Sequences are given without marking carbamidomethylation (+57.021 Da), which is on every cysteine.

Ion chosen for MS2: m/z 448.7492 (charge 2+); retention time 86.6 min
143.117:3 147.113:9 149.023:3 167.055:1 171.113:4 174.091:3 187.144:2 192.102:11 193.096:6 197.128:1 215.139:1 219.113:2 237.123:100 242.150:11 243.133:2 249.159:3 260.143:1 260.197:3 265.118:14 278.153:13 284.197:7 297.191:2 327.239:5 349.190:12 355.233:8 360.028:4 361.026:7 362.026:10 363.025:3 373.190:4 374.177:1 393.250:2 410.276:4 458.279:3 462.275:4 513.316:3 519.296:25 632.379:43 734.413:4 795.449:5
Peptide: TYLGLAMK
Match confidence: 99%
Formula: C41H69N9O11S
Calculated mass: 895.4837 Da
Error: +0.1 ppm
Matched intensity: 75%
From protein: PorV/PorQ family protein (Bd3141, Q6MIL4)
Measured neutral mass: 895.484 Da
Order taken from the database: none
Peak identities: 143.117 is internal LG-CO, 147.113 is y(1), 171.113 is internal LG, 237.123 is a(2), 242.150 is internal GLA, 260.143 is y(2)-H2O, 265.118 is b(2), 278.153 is y(2), 284.197 is internal LGL, 349.190 is y(3), 355.233 is internal LGLA, 373.190 is internal GLAM, 462.275 is y(4), 519.296 is y(5), 632.379 is y(6), 795.449 is y(7)

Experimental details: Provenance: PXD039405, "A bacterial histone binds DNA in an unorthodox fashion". Sample details: organism: Bdellovibrio bacteriovorus; material: cells; extract: whole cell extract; method: Q Exactive, HCD, 120 min gradient. The peptides come from proteins digested with trypsin. MS2 fragmentation method: HCD.